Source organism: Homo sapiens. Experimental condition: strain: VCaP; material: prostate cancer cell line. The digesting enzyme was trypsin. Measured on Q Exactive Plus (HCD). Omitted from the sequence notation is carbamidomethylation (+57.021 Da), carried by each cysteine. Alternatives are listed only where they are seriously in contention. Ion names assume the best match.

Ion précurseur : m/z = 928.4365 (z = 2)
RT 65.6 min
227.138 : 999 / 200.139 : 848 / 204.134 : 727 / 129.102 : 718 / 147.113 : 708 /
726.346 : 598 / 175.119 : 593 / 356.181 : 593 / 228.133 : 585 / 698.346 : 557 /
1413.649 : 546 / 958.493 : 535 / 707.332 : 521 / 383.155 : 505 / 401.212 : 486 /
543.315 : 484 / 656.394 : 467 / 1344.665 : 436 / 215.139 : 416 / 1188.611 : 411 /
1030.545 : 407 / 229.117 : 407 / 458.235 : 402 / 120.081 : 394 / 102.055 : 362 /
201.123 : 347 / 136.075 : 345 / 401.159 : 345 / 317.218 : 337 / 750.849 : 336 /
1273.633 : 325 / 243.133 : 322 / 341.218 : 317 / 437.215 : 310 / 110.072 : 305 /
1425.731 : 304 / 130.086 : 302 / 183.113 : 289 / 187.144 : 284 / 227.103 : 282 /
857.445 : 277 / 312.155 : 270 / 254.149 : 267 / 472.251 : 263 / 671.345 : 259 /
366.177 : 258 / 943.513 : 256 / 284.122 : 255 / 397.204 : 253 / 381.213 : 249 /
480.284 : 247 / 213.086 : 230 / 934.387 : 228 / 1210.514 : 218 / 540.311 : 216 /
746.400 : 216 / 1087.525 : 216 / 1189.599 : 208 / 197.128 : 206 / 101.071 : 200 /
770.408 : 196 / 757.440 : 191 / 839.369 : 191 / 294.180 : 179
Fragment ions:
147.113: y1 +K
204.134: y2 +G
317.218: y3 +L
480.284: y4 +Y
839.369: y7 +DED
1413.649: y12
707.332: y12++
750.849: y13++ +S
227.138: b2 +[Formyl]-VV
356.181: b3 +E
129.102: y1-H2O
130.086: y1-NH3
102.055: immonium E
120.081: immonium F
136.075: immonium Y
First choice: [Formyl]-VVESPDFSKDEDYLGK
Assignment confidence: 0.90
Modifications: formylation on the N-terminus; Chemical formula: C82H122N18O31; Theoretical neutral mass: 1854.8523 Da; Matched intensity: 31%; Backbone bonds with an ion: 8 of 15; Protein match: SEC23-interacting protein (SEC23IP, Q9Y6Y8); Residues whose order the peaks leave open: V1-V2, P5-K9, D10-D12